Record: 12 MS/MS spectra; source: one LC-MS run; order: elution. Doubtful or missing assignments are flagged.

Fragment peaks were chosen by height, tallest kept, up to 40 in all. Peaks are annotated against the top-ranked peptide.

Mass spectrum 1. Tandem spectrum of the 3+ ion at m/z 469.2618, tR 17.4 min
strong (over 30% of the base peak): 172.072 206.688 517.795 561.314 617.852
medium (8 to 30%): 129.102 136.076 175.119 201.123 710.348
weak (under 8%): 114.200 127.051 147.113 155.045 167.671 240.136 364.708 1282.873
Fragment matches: 155.045: b2-NH3, 172.072: b2, 175.119: y1, 201.123: internal LS, 517.795: y9^2+, 561.314: y10^2+, 617.852: y11^2+
Interpretation: GNLSGKRVNFSAR, 90%
Cleavages seen: 4 of 12
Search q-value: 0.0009
Order taken from the database: G1-N2, G5-A12

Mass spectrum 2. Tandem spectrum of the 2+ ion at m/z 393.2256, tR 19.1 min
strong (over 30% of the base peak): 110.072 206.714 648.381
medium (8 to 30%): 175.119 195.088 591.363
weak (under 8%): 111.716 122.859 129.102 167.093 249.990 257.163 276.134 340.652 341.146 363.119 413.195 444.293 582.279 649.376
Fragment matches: 110.072: Imm-H, 167.093: a2, 175.119: y1, 195.088: b2, 257.163: y2-NH3, 276.134: internal GFA, 413.195: b4, 444.293: y4, 591.363: y5, 648.381: y6
Interpretation: HGFAVVR, 99%
Cleavages seen: 5 of 6
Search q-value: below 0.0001
Order taken from the database: none

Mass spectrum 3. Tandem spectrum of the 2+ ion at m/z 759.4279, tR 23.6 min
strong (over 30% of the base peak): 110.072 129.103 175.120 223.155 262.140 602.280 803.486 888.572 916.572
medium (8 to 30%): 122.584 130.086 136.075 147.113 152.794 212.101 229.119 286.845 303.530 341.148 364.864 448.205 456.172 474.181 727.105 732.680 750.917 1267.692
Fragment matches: 110.072: Imm-H, 129.103: y1-H2O, 130.086: y1-NH3, 147.113: y1, 223.155: a2, 262.140: y2, 341.148: internal PGGE, 448.205: y4, 456.172: internal PGGED, 602.280: y6, 750.917: prec-NH3^2+, 803.486: b7, 916.572: b8, 1267.692: y12
Interpretation: HISRPLVLPGGEDK, 90%
Cleavages seen: 6 of 13
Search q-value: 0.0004
Source protein: tRNA(Ile2) 2-agmatinylcytidine synthetase TiaS (tiaS, A0A5C0XU96)
Order taken from the database: H1-I2, S3-V7, P9-G10, G11-E12

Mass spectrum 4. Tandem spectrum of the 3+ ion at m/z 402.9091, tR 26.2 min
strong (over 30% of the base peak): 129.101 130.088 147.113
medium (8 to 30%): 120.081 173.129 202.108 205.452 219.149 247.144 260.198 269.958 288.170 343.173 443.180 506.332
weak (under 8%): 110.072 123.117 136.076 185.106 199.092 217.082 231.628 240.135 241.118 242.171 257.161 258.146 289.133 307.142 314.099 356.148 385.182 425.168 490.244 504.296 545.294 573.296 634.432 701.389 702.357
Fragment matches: 120.081: Imm-F, 129.101: y1-H2O, 130.088: y1-NH3, 147.113: y1, 240.135: b2-H2O, 241.118: b2-NH3, 258.146: b2, 260.198: y2, 356.148: b3-NH3, 443.180: b4-NH3, 506.332: y4, 545.294: a5, 573.296: b5, 634.432: y5, 701.389: b6
Interpretation: KEDSIKFVLK, 99%
Cleavages seen: 5 of 9
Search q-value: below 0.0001
Source protein: DNA-directed RNA polymerase subunit Rpo3 (rpo3, Q8U0E4)
Order taken from the database: K1-E2, D3-I5, F7-V8

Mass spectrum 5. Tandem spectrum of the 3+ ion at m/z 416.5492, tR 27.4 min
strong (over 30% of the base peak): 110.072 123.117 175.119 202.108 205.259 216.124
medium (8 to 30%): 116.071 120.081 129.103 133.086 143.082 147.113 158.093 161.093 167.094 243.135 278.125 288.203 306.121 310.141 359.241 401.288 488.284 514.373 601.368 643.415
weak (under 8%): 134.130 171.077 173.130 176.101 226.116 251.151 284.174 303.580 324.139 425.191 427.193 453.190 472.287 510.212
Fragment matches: 158.093: y1-NH3, 175.119: y1, 359.241: y3, 488.284: y4, 601.368: y5
Interpretation: M[Oxidation]EQEILEIAR, 90%
Cleavages seen: 4 of 9
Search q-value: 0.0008
Source protein: acetate--CoA ligase (ADP-forming) (PFDSM3638_09245, A0A5C0XXF6)
Order taken from the database: M1-I5, I8-A9

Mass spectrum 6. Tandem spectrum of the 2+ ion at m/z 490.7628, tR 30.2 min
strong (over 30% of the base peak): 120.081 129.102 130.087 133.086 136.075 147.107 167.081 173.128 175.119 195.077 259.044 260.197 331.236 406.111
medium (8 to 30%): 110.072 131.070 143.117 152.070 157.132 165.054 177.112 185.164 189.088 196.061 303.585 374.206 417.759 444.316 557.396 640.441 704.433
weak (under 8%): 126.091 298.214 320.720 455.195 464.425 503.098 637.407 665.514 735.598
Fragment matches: 129.102: y1-H2O, 130.087: y1-NH3, 260.197: y2, 298.214: internal LLA, 331.236: y3, 374.206: internal M[Oxidation]LL, 406.111: b3-H2O, 444.316: y4, 557.396: y5, 640.441: y6-CH4SO, 704.433: y6
Interpretation: EM[Oxidation]M[Oxidation]LLALK, 99%
Cleavages seen: 5 of 7
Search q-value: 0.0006
Source protein: Replication factor C small subunit (rfcS, Q8U4J3)
Order taken from the database: E1-M2, L7-K8

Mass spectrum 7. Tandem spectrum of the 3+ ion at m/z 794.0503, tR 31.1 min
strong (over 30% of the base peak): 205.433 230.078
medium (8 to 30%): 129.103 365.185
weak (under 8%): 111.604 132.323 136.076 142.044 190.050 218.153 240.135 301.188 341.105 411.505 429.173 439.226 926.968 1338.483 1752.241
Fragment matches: 129.103: y1-H2O, 136.076: Imm-Y, 218.153: y2, 230.078: b2, 301.188: y3-CH4SO, 341.105: b4-NH3, 365.185: y3, 429.173: b5, 926.968: y16^2+
Interpretation: DNAGAVAEKYLGM[Oxidation]DNHTVIM[Oxidation]AK, 60%

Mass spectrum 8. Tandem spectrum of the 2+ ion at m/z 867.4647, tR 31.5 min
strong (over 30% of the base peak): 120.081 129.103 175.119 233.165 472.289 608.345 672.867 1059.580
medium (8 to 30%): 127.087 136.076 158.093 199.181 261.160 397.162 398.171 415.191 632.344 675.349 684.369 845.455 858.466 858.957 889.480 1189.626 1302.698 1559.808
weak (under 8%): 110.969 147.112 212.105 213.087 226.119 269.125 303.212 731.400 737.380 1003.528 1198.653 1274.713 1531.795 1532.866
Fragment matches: 120.081: Imm-F, 158.093: y1-NH3, 175.119: y1, 233.165: a2, 261.160: b2, 415.191: y3-NH3, 608.345: y11^2+, 632.344: y5, 672.867: y12^2+, 675.349: b5, 731.400: y6, 845.455: b7, 858.466: prec-H2O^2+, 858.957: prec-NH3^2+, 889.480: y8, 1003.528: b9, 1059.580: y10, 1189.626: b11, 1198.653: y11-NH3, 1274.713: a12, 1302.698: b12, 1559.808: b14
Interpretation: FLEERGLGTVSLQER, 99%
Cleavages seen: 10 of 14
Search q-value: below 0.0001
Source protein: DNA-directed RNA polymerase subunit beta (PF1564, Q8U0M3)
Order taken from the database: F1-L2, G6-L7, G8-T9, Q13-E14

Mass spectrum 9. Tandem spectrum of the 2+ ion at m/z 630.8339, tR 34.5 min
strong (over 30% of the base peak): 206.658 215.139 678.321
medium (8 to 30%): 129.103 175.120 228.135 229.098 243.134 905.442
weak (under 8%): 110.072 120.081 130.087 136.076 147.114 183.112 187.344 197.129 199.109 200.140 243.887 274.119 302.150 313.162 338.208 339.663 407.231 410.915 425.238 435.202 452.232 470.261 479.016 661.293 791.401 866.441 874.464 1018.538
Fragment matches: 136.076: Imm-Y, 175.120: y1, 200.140: internal LN-CO, 215.139: a2, 228.135: internal LN, 243.134: b2, 338.208: b3-H2O, 339.663: y5^2+, 435.202: y3-NH3, 452.232: y3, 470.261: b4, 661.293: y5-NH3, 678.321: y5, 791.401: y6, 905.442: y7, 1018.538: y8
Interpretation: ELLNIPENYR, 99%
Cleavages seen: 6 of 9
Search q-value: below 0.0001
Source protein: NAD(P)H nitroreductase (PFDSM3638_03540, A0A5C0XP12)
Order taken from the database: E1-L2, P6-E7, N8-Y9

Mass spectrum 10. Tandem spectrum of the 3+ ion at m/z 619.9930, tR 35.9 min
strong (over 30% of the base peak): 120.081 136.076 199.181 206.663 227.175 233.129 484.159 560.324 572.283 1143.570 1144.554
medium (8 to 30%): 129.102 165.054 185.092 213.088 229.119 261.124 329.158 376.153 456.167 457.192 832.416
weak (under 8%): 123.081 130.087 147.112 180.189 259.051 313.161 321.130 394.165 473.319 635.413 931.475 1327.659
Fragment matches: 129.102: y1-H2O, 130.087: y1-NH3, 136.076: Imm-Y, 147.112: y1, 199.181: a2, 227.175: b2, 473.319: y4, 572.283: y10^2+, 832.416: y7, 931.475: y8, 1143.570: y10
Interpretation: ILIDPYPDVDEDRIGK, 90%
Cleavages seen: 6 of 15
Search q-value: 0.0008
Source protein: UPF0173 protein PF0020 (PF0020, P81414)
Order taken from the database: I3-Y6, P7-D8, D10-D12, R13-G15

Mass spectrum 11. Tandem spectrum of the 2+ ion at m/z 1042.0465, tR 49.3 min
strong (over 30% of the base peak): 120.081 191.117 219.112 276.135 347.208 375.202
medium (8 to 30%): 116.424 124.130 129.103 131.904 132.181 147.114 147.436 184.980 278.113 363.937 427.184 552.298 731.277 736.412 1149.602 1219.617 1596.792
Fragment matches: 120.081: Imm-F, 129.103: y1-H2O, 147.114: y1, 191.117: a2, 219.112: b2, 276.135: b3, 278.113: internal GGY, 347.208: a4, 375.202: b4, 427.184: internal PEEA, 552.298: y4, 736.412: y6, 1219.617: y11
Interpretation: AFGVIGGYVAGPEEAIEYLK, 90%
Cleavages seen: 7 of 19
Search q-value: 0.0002
Source protein: 8-amino-7-ketopelargonate synthase (PFDSM3638_01260, A0A5C0XNH4)
Order taken from the database: A1-F2, I5-V9, A10-E14, A15-I16, E17-L19

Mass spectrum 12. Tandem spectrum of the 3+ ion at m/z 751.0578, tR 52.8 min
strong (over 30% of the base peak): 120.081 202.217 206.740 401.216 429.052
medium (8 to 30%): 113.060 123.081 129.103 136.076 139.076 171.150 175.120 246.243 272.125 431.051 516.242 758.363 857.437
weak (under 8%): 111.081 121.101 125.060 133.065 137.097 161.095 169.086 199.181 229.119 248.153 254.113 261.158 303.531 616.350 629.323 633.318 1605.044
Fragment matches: 120.081: Imm-F, 161.095: a2, 175.120: y1, 272.125: b3-H2O, 401.216: y3, 516.242: y4, 629.323: y5, 758.363: y6, 857.437: y7
Interpretation: STTLDLINFEFIVEIDPER, 90%
Cleavages seen: 6 of 18
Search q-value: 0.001
Source protein: DNA-directed RNA polymerase subunit Rpo1C (rpo1C, Q8U0M5)
Order taken from the database: S1-I12, P17-E18

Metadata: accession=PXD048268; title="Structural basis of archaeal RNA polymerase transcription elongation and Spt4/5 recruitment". The sample was obtained from Pyrococcus furiosus. Conditions of this sample: material: His-tag affinity eluate from cell lysate; genotype: His-tagged rpoD (RNA polymerase subunit D); treatment: pulldown bait: His-tagged RNA polymerase; time: 12 hours growth; medium: half-strength SME with yeast extract, peptone, pyruvate; setting: 95 °C, anaerobic. Cleavage enzyme: trypsin. Instrument = Q Exactive HF.